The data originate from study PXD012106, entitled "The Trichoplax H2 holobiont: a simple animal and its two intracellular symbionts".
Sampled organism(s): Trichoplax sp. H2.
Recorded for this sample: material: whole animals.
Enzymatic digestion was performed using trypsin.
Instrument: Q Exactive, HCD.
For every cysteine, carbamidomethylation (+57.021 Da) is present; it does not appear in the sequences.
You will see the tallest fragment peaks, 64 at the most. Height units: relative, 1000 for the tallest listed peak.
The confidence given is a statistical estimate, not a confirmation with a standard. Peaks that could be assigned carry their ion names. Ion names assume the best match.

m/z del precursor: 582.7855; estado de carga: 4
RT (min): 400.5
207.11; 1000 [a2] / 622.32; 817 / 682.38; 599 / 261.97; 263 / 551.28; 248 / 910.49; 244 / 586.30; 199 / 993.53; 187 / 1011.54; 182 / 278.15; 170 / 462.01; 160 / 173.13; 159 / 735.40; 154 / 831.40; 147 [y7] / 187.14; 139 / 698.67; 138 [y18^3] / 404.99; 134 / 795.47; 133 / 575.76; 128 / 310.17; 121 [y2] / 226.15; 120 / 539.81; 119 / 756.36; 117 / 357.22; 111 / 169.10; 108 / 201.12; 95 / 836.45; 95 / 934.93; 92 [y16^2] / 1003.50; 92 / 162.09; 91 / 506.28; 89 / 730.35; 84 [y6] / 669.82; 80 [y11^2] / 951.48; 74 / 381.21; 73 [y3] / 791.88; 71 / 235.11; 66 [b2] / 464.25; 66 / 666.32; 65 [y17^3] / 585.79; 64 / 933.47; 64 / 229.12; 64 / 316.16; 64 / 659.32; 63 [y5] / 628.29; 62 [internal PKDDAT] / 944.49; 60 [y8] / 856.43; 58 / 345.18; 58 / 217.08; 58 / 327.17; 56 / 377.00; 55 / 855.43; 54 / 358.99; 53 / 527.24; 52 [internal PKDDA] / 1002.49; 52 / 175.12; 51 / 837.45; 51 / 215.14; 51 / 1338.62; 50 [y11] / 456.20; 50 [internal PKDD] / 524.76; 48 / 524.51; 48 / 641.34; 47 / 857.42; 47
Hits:
- SFPKDDATKPCHLTAFMAYK (high)
Modifications: only the fixed ones; Formula: C105H158N26O30S2; Share of listed intensity explained: 26%; From protein: 60S ribosomal protein L3 (TRIADDRAFT_63703, B3RMI6); Protein positions: 37-56; Neutral mass: 2327.113 Da; Residues the ladder does not order: S1-F2, D5-K9, P10-H12, F16-M17, Y19-K20